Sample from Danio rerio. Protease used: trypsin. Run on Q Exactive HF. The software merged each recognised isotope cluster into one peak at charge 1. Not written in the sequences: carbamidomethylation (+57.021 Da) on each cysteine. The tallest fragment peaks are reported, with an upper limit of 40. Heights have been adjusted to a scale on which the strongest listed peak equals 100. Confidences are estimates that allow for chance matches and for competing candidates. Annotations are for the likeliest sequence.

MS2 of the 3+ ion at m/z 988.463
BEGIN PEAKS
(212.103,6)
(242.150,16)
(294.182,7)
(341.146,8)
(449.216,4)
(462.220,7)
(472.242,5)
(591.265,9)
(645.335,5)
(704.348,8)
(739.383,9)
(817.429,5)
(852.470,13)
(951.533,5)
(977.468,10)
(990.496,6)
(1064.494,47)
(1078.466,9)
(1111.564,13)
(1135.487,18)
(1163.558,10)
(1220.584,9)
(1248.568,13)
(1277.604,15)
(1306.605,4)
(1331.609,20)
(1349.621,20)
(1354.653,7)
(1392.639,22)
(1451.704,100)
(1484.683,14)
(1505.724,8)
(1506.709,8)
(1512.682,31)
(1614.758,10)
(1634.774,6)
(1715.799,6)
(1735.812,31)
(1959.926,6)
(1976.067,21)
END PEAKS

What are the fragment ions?
y(12) (1451.704); b(13) (1512.682); b(12)-H2O (1331.609); b(12) (1349.621); b(10) (1135.487); a(13) (1484.683); b(11) (1248.568); y(7) (852.470); y(9) (1111.564); y(13) (1614.758); y(6) (739.383); b(9) (1078.466); a(11) (1220.584); internal PNE (341.146); y(11) (1354.653); y(2) (294.182); internal PN (212.103); b(5) (645.335); y(8) (951.533); b(3) (449.216)

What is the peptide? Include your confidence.
EYRPVCGTDGITYPNECVLCATIFK [0.99]

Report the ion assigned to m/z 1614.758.
The ion y(13) gives the peak at m/z 1614.758; it corresponds to the last 13 residues (YPNECVLCATIFK), charge 1+.